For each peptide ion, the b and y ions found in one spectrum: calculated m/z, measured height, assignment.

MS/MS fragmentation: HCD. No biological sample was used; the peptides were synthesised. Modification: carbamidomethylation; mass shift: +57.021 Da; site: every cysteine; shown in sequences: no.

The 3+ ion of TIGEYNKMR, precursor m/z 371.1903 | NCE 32
    (175.119 : 840) <y1>
    (215.139 : 130) <b2>
    (274.652 : 110) <y4++>
    (306.159 : 510) <y2>
    (356.184 : 450) <y5++>
    (420.705 : 60) <y6++>
    (434.254 : 590) <y3>
    (449.216 : 480) <y7++>
    (505.758 : 20) <y8++>
    (548.297 : 1000) <y4>
    (711.361 : 970) <y5>
    (840.403 : 50) <y6>
    (897.425 : 240) <y7>

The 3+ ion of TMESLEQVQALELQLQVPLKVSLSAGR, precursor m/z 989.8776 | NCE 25
    (175.119 : 21) <y1>
    (232.140 : 11) <y2>
    (233.095 : 362) <b2>
    (303.178 : 11) <y3>
    (362.138 : 287) <b3>
    (390.210 : 32) <y4>
    (449.170 : 181) <b4>
    (503.294 : 11) <y5>
    (514.317 : 213) <y10++>
    (562.254 : 160) <b5>
    (563.851 : 106) <y11++>
    (590.326 : 53) <y6>
    (627.880 : 43) <y12++>
    (684.422 : 96) <y13++>
    (689.394 : 43) <y7>
    (691.297 : 170) <b6>
    (748.451 : 106) <y14++>
    (804.993 : 160) <y15++>
    (819.355 : 149) <b7>
    (869.515 : 287) <y16++>
    (918.424 : 223) <b8>
    (926.057 : 287) <y17++>
    (961.575 : 426) <y18++>
    (1025.605 : 1000) <y19++>
    (1027.626 : 223) <y10>
    (1046.482 : 53) <b9>
    (1075.139 : 500) <y20++>
    (1117.519 : 64) <b10>
    (1126.694 : 53) <y11>
    (1139.168 : 511) <y21++>
    (1203.689 : 627) <y22++>
    (1230.604 : 32) <b11>
    (1254.753 : 43) <y12>
    (1260.231 : 138) <y23++>
    (1303.747 : 245) <y24++>
    (1367.837 : 32) <y13>
    (1368.269 : 213) <y25++>
    (1368.746 : 309) <b25++>
    (1495.896 : 21) <y14>

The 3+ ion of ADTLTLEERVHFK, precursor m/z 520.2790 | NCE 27
    (147.113 : 60) <y1>
    (187.071 : 220) <b2>
    (288.119 : 120) <b3>
    (294.181 : 80) <y2>
    (408.230 : 70) <y6++>
    (431.240 : 10) <y3>
    (472.751 : 60) <y7++>
    (502.251 : 30) <b5>
    (529.293 : 140) <y8++>
    (530.309 : 10) <y4>
    (579.817 : 1000) <y9++>
    (636.359 : 440) <y10++>
    (686.883 : 960) <y11++>
    (706.862 : 10) <b12++>
    (744.396 : 340) <y12++>
    (815.452 : 20) <y6>
    (944.495 : 20) <y7>
    (1158.627 : 20) <y9>

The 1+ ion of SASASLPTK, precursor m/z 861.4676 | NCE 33
    (147.113 : 100) <y1>
    (159.076 : 30) <b2>
    (246.108 : 70) <b3>
    (248.160 : 100) <y2>
    (317.146 : 30) <b4>
    (345.213 : 1000) <y3>
    (404.178 : 90) <b5>
    (458.297 : 120) <y4>
    (517.262 : 30) <b6>
    (545.329 : 60) <y5>
    (616.366 : 30) <y6>
    (703.398 : 30) <y7>

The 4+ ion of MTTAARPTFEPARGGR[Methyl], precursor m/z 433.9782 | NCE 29
    (189.135 : 20) <y1>
    (233.095 : 40) <b2>
    (303.178 : 10) <y3>
    (314.188 : 240) <y6++>
    (443.578 : 70) <y12+++>
    (452.243 : 10) <y8++>
    (467.257 : 200) <y13+++>
    (500.939 : 1000) <y14+++>
    (534.622 : 990) <y15+++>
    (551.294 : 140) <y10++>

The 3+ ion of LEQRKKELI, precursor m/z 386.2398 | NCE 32
    (132.102 : 470) <y1>
    (243.134 : 250) <b2>
    (245.186 : 260) <y2>
    (374.229 : 60) <y3>
    (392.245 : 340) <b6++>
    (456.767 : 900) <b7++>
    (457.793 : 390) <y7++>
    (502.324 : 40) <y4>
    (513.309 : 620) <b8++>
    (522.314 : 1000) <y8++>
    (527.294 : 60) <b4>
    (630.419 : 60) <y5>
    (655.389 : 140) <b5>
    (783.484 : 230) <b6>
    (786.520 : 40) <y6>
    (912.526 : 210) <b7>

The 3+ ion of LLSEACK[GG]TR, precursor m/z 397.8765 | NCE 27
    (175.119 : 170) <y1>
    (227.175 : 200) <b2>
    (276.167 : 310) <y2>
    (339.671 : 80) <y4++>
    (375.190 : 280) <y5++>
    (439.711 : 60) <y6++>
    (443.250 : 30) <b4>
    (483.227 : 270) <y7++>
    (518.305 : 390) <y3>
    (539.769 : 140) <y8++>
    (678.335 : 570) <y4>
    (749.372 : 1000) <y5>
    (878.415 : 150) <y6>
    (965.447 : 150) <y7>

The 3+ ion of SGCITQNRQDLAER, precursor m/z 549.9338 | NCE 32
    (145.061 : 60) <b2>
    (175.119 : 60) <y1>
    (305.091 : 190) <b3>
    (375.199 : 20) <y3>
    (444.238 : 20) <y7++>
    (488.283 : 110) <y4>
    (501.260 : 90) <y8++>
    (565.289 : 140) <y9++>
    (603.310 : 20) <y5>
    (615.813 : 1000) <y10++>
    (672.355 : 680) <y11++>
    (731.368 : 20) <y6>
    (752.370 : 250) <y12++>
    (780.881 : 100) <y13++>